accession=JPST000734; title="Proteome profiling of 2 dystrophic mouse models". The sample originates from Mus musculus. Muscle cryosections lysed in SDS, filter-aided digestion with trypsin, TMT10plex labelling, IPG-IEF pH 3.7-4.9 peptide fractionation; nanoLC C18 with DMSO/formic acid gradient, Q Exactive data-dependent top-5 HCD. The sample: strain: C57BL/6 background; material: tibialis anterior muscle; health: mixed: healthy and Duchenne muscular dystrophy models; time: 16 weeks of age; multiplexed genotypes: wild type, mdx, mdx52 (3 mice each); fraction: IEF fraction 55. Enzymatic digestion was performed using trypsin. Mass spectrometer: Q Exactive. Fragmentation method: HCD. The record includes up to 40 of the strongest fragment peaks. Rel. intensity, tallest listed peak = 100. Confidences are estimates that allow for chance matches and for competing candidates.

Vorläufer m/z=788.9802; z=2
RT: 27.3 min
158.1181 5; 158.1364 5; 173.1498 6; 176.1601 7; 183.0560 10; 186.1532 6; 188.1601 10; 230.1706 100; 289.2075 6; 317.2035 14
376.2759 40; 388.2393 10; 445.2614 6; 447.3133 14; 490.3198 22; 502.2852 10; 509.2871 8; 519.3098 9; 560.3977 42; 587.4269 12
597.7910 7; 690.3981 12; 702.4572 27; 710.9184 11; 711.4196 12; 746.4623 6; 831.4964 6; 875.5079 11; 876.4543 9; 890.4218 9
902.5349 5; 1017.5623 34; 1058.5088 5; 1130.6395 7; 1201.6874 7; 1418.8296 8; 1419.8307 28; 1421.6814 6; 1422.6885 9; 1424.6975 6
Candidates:
- (+229.16)-K(+229.16)DEADLAK(+229.16), probability 0.99
Mods: a TMT 6/10/11-plex tag on the N-terminus, a TMT 6/10/11-plex tag on K1 and a TMT 6/10/11-plex tag on K8
Theoretical neutral mass: 1575.9441 Da
Error: +1.1 ppm
Intensity explained: 56%
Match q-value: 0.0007
Protein's organism: Mus musculus
Order not fixed by the main ion series: none
What each peak is: 230.1706 (whole tag), 376.2759 (y1), 447.3133 (y2), 509.2871 (b5 2+), 560.3977 (y3), 587.4269 (b1), 702.4572 (b2), 746.4623 (y5), 831.4964 (b3), 875.5079 (y6), 902.5349 (b4), 1017.5623 (b5), 1130.6395 (b6), 1201.6874 (b7)